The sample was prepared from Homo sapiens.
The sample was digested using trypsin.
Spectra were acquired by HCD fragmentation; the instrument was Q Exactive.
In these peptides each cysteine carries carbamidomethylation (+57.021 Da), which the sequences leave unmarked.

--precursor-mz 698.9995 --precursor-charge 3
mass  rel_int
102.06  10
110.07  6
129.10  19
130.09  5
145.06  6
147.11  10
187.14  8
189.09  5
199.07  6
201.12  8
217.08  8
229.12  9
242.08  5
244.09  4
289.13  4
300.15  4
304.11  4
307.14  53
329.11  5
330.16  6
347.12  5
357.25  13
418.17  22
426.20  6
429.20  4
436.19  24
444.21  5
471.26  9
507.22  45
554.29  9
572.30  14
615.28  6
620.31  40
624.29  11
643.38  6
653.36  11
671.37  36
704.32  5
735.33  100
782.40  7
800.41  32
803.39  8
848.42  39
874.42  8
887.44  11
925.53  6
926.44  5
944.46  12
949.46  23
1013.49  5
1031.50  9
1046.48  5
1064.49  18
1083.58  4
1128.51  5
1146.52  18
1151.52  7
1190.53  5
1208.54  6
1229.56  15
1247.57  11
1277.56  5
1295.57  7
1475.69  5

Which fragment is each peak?
147.11 y1, 307.14 y2, 436.19 y3, 507.22 y4, 620.31 y5, 735.33 y6, 848.42 y7, 949.46 y8, 1064.49 y9, 1151.52 y10, 1208.54 y11, 1295.57 y12, 471.26 b4, 572.30 b5, 671.37 b6, 800.41 b7, 887.44 b8, 944.46 b9, 1031.50 b10, 1146.52 b11, 1247.57 b12, 624.29 b12++, 1475.69 b14, 129.10 y1-H2O, 130.09 y1-NH3, 289.13 y2-H2O, 418.17 y3-H2O, 1046.48 y9-H2O, 1190.53 y11-H2O, 1277.56 y12-H2O, 554.29 b5-H2O, 653.36 b6-H2O, 782.40 b7-H2O, 1013.49 b10-H2O, 1128.51 b11-H2O, 1229.56 b12-H2O, 615.28 b12-H2O++, 643.38 a6, 145.06 internal-SG, 189.09 internal-ES-CO, 199.07 internal-ES-H2O, 201.12 internal-TV, 217.08 internal-ES, 229.12 internal-VE, 244.09 internal-NE, 300.15 internal-DLA, 304.11 internal-SDT, 330.16 internal-ETV, 347.12 internal-SGSD, 429.20 internal-DLAE, 444.21 internal-VNET, 102.06 imm. E

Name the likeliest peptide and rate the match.
KVNETVESGSDTLDLAECK - 0.99

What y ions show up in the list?
y1, y2, y3, y4, y5, y6, y7, y8, y9, y10, y11 and y12.

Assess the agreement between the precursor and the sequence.
By calculation the m/z is 699.0002, which means an error of -1.0 ppm.